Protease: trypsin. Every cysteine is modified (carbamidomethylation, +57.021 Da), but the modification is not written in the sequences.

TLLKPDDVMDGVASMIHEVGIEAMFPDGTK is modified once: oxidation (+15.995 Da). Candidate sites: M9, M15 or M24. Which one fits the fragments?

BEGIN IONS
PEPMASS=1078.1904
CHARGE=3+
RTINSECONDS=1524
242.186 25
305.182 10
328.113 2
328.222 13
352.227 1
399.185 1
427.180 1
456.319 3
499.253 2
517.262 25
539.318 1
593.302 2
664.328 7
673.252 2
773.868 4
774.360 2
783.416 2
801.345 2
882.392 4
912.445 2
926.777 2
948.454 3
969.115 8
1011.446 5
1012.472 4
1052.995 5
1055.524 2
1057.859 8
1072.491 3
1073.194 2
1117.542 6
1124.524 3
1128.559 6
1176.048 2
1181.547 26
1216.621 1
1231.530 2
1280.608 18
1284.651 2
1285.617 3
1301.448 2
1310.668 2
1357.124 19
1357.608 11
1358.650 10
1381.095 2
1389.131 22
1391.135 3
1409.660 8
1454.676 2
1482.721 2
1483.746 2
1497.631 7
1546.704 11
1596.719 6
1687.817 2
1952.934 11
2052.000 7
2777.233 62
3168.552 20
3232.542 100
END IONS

Answer: M24 (TLLKPDDVMDGVASMIHEVGIEAM[Oxidation]FPDGTK). Ion(s) y11 at 1181.547, y12 at 1280.608 and b18 at 1952.934: match for M24, no match for M15. For y11 at 1181.547, y12 at 1280.608 and b18 at 1952.934, M24 gives a match and placement on M9 gives none.

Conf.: very strong
Marked peaks: 242.19 = int(LK), 305.18 = y3, 328.11 = int(PDD), 328.22 = b3, 427.18 = int(PDDV), 456.32 = b4, 499.25 = y5-H2O, 517.26 = y5, 593.30 = b11 2+, 664.33 = y6, 673.25 = int(PDDVMD), 773.87 = y14 2+, 774.36 = y14 2+ isotope, 783.42 = b7, 882.39 = y8, 912.45 = b17 2+, 969.12 = y27 3+, 1011.45 = y9, 1053.00 = y20 2+, 1072.49 = precursor-NH3 3+, 1117.54 = y11-CH4SO, 1124.52 = y10, 1128.56 = b10, 1181.55 = y11, 1216.62 = y12-CH4SO, 1280.61 = y12, 1284.65 = b12, 1357.12 = y26-CH4SO 2+, 1357.61 = y26-CH4SO 2+ isotope, 1358.65 = b25 2+, 1389.13 = y26 2+, 1409.66 = y13, 1482.72 = y14-CH4SO, 1483.75 = y14-CH4SO isotope, 1546.70 = y14, 1952.93 = b18, 2052.00 = b19, 2777.23 = y26, 3232.54 = precursor